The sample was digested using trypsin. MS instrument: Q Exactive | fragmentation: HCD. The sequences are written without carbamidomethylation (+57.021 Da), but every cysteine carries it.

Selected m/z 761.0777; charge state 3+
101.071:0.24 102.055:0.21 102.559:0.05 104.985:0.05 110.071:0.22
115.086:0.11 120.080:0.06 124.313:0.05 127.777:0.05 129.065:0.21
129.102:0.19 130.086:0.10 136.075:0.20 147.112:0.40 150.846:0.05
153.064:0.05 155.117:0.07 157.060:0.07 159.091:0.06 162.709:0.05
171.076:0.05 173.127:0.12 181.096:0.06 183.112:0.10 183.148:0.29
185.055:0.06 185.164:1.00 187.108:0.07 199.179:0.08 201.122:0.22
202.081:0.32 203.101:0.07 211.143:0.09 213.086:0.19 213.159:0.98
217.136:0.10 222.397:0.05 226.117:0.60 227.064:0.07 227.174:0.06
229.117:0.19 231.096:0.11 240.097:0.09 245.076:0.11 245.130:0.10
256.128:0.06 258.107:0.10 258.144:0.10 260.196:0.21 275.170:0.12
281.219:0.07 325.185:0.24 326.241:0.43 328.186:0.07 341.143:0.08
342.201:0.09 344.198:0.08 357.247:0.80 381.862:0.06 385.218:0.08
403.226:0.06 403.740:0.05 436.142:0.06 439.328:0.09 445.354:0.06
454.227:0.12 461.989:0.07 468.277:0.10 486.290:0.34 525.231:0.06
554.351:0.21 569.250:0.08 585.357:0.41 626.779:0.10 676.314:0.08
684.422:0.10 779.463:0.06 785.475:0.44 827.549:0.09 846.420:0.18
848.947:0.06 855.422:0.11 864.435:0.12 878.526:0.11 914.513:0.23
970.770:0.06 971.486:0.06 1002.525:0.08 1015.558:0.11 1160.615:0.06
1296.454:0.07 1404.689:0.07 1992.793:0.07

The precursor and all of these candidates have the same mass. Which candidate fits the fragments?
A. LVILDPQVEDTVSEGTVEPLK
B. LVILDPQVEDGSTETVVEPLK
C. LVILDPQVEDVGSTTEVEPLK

Option B. Matched fragment ions of the b and y series: 12 for A, 16 for B and 12 for C.

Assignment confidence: 0.99
Fragment annotation:
* 147.112 = y1
* 260.196 = y2
* 357.247 = y3
* 486.290 = y4
* 585.357 = y5
* 684.422 = y6
* 785.475 = y7
* 914.513 = y8
* 1015.558 = y9
* 864.435 = y16²⁺
* 213.159 = b2
* 326.241 = b3
* 439.328 = b4
* 554.351 = b5
* 779.463 = b7
* 878.526 = b8
* 129.102 = y1-H2O
* 130.086 = y1-NH3
* 468.277 = y4-H2O
* 855.422 = y16-H2O²⁺
* 185.164 = a2
* 173.127 = int(TV-CO)
* 183.112 = int(TV-H2O)
* 183.148 = int(PL-CO)
* 199.179 = int(IL-CO)
* 201.122 = int(TV)
* 203.101 = int(TE-CO)
* 211.143 = int(PL)
* 213.086 = int(DP)
* 226.117 = int(PQ)
* 227.064 = int(ED-H2O)
* 227.174 = int(IL)
* 229.117 = int(LD)
* 231.096 = int(TE)
* 245.076 = int(ED)
* 325.185 = int(PQV)
* 328.186 = int(VVE)
* 341.143 = int(DPQ)
* 342.201 = int(ILD)
* 454.227 = int(LDPQ)
* 569.250 = int(PQVED)
* 101.071 = imm Q
* 102.055 = imm E